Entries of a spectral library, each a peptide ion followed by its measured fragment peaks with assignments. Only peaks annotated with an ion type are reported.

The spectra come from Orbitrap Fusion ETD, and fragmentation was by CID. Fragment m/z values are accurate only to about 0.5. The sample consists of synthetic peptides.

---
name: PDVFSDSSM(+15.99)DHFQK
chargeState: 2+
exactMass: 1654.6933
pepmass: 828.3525
Mz: [312.14, 559.26, 643.33, 661.31, 674.40, 722.56, 730.42, 731.44, 755.56, 819.62, 995.45, 996.45, 1097.41, 1110.42, 1111.40, 1197.49, 1198.50, 1344.62]
int: [13, 24, 13, 20, 14, 47, 30, 17, 22, 100, 24, 15, 15, 13, 11, 25, 20, 12]
ann: ["b3+", "y4+", "b6-H2O+", "b6+", "y5+", "y12++", "b7-H2O+", "b7-H2O+ isotope", "b13++", "prec-H2O++", "y8+", "y8+ isotope", "b10+", "y9+", "y9+ isotope", "y10+", "y10+ isotope", "y11+"]
Reliability: very high

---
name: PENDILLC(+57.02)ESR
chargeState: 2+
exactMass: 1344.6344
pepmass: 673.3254
Mz: [456.17, 551.27, 664.06, 777.42, 778.46, 890.46, 1119.50]
int: [20, 28, 100, 39, 19, 19, 37]
ann: ["b4+", "y4+ or b5-H2O+", "prec-H2O++", "y6+", "y6+ isotope", "y7+", "y9+"]
Reliability: very high